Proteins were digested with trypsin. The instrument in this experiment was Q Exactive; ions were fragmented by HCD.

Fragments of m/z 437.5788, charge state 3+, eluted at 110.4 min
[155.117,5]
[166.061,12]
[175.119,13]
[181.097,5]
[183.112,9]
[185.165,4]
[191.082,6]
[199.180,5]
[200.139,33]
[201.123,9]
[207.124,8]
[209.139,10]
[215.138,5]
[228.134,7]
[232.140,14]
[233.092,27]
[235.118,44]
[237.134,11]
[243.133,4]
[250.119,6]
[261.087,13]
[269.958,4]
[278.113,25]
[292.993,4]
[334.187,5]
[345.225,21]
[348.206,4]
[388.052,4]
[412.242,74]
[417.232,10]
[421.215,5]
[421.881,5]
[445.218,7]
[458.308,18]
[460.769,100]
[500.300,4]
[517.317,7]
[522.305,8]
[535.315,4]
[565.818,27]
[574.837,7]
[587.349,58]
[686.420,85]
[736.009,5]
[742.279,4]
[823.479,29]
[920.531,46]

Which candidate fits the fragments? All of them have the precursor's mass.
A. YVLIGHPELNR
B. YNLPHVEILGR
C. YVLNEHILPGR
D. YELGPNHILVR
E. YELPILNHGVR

Choice B, YNLPHVEILGR.

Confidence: 0.99
Interpreted peaks: y1 at 175.119, y2 at 232.140, y3 at 345.225, y4 at 458.308, y5 at 587.349, y6 at 686.420, y7 at 823.479, y7^2+ at 412.242, y8 at 920.531, y8^2+ at 460.769, b2 at 278.113, y10-NH3^2+ at 565.818, b2-NH3 at 261.087, a2 at 250.119, internal-NL-CO at 200.139, internal-PH-CO at 207.124, internal-HV-CO at 209.139, internal-EI-CO at 215.138, internal-NL at 228.134, internal-PH at 235.118, internal-HV at 237.134, internal-EI at 243.133, internal-PHV at 334.187